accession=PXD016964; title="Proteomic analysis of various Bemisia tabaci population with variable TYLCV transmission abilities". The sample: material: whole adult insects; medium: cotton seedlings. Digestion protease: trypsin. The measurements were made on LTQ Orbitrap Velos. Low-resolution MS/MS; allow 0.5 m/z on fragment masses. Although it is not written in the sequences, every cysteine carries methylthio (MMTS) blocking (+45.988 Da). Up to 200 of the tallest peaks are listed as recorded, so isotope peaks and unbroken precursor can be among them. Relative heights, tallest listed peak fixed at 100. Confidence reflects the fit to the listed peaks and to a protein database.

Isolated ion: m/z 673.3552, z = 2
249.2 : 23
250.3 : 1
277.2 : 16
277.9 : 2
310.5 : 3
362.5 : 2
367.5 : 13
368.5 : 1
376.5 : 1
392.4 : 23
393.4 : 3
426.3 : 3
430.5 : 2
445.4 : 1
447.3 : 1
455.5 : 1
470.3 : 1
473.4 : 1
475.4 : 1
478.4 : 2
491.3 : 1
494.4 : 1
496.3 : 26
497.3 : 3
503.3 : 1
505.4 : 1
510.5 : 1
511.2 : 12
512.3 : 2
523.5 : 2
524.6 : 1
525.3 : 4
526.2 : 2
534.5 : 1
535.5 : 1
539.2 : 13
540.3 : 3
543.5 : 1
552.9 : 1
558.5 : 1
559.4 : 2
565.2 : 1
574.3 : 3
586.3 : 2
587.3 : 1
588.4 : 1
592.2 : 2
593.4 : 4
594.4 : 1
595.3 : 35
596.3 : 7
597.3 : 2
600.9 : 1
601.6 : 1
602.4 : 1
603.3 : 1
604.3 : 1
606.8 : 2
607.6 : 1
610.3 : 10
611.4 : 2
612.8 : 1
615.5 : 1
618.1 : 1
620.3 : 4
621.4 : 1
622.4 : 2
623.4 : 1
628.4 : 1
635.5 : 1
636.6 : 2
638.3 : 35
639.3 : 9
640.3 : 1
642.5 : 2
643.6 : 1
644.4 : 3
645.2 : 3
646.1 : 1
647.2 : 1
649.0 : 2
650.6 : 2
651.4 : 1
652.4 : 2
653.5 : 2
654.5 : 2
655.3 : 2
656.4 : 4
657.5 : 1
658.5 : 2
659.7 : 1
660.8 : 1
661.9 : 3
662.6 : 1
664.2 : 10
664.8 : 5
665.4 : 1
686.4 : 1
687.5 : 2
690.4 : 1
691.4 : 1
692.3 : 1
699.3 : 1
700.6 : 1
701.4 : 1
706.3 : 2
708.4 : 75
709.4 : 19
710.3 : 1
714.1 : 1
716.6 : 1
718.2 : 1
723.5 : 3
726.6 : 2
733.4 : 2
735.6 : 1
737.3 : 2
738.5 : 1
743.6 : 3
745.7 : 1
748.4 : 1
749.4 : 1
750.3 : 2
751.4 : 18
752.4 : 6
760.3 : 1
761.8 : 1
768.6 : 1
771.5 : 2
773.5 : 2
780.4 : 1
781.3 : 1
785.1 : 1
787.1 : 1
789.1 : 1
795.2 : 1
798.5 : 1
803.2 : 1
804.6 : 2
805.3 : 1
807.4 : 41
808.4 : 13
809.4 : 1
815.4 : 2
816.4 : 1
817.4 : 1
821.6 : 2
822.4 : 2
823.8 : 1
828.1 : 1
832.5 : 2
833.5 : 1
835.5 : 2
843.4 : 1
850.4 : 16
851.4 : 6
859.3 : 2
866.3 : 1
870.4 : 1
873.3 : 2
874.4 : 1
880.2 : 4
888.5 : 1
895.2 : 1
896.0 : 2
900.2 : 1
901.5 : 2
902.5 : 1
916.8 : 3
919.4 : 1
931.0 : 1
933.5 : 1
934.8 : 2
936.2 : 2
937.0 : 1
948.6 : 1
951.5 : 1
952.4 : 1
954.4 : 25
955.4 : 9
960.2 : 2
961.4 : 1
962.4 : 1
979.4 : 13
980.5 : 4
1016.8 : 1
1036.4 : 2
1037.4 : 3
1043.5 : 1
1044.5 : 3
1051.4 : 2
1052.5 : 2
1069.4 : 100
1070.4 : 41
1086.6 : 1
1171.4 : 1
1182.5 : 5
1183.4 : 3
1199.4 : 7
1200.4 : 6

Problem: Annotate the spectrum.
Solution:
m/z 496.3: y4
m/z 595.3: y5 +V
m/z 708.4: y6 +L
m/z 807.4: y7 +V
m/z 954.4: y8 +F
m/z 1069.4: y9 +D
m/z 277.2: b2 +YL
m/z 392.4: b3 +D
m/z 539.2: b4 +F
m/z 638.3: b5 +V
m/z 751.4: b6 +L
m/z 850.4: b7 +V
m/z 979.4: b8 +E
m/z 1036.4: b9 +G
m/z 1199.4: b10 +Y
m/z 1051.4: y9-H2O
m/z 620.3: b5-H2O
m/z 832.5: b7-H2O
m/z 249.2: a2
m/z 511.2: a4
m/z 610.3: a5
m/z 664.2: parent-H2O^2+
m/z 393.4: b3 isotope
m/z 497.3: y4 isotope
m/z 540.3: b4 isotope
m/z 596.3: y5 isotope
m/z 621.4: b5-H2O isotope
m/z 639.3: b5 isotope
m/z 709.4: y6 isotope
m/z 752.4: b6 isotope
m/z 808.4: y7 isotope
m/z 833.5: b7-H2O isotope
m/z 851.4: b7 isotope
m/z 955.4: y8 isotope
m/z 980.5: b8 isotope
m/z 1070.4: y9 isotope
m/z 1200.4: b10 isotope

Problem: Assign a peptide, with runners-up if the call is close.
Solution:
1. YLDFVLVEGYK | 0.99

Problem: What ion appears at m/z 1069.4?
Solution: m/z 1069.4, ion y9, the last 9 residues (DFVLVEGYK), charge 1+.